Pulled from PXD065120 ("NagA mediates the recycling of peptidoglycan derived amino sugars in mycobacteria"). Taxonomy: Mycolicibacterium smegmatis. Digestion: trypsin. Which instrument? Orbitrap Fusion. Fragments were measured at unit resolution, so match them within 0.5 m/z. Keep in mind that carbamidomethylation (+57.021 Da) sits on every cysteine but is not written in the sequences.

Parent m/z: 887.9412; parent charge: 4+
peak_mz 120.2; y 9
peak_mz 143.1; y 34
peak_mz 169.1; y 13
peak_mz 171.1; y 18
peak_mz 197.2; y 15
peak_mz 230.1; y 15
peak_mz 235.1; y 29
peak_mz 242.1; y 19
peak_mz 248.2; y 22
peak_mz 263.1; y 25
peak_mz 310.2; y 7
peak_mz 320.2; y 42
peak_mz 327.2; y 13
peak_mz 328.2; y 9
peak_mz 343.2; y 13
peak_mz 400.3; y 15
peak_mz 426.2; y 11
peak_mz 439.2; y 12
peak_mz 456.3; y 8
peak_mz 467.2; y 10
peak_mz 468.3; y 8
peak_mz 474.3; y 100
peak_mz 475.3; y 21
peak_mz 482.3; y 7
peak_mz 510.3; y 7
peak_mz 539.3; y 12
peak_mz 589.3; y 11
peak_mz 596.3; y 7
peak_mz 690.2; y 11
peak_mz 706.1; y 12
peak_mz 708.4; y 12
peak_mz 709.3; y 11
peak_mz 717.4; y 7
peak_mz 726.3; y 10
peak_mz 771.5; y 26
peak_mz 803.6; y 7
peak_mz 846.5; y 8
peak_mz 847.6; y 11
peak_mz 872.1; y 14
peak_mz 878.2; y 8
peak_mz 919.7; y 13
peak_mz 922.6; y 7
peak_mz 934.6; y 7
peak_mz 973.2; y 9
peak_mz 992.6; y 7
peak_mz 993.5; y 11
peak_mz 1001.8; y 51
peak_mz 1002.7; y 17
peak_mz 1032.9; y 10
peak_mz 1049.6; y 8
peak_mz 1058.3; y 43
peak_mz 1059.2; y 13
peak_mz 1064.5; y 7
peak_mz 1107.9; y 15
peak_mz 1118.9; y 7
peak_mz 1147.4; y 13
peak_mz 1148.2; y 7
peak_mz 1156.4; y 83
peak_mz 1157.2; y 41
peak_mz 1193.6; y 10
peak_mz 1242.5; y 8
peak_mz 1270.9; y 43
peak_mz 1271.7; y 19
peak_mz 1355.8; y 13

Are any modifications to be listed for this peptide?
Negative.

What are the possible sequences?
1. DFGFSTAIGIGGDPVIGTTHIDAIEAFEKDPETK, probability 99%

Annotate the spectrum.
y4 at 474.3; y21^2+ at 1156.4; y18^2+ at 1001.8; y24^2+ at 1270.9; y19^2+ at 1058.3; b3 at 320.2; a2 at 235.1; b2 at 263.1; y2 at 248.2; y4 13C at 475.3; y20^2+ at 1107.9; y2-H2O at 230.1; y15^2+ at 872.1; y26^2+ at 1355.8; a4 at 439.2; b7-H2O at 708.4; y19^3+ at 706.1; y24^3+ at 847.6; y8 at 993.5; y5 at 589.3; b7 at 726.3; y10 at 1193.6; b4 at 467.2; Imm-F at 120.2; y17^2+ at 973.2; y7 at 846.5; y23^2+ at 1242.5; y4-H2O at 456.3; y16^2+ at 922.6; y9 at 1064.5; y18-H2O^2+ at 992.6; y6 at 717.4

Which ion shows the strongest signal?
m/z 474.3: y4, the last 4 residues (PETK), charge 1+.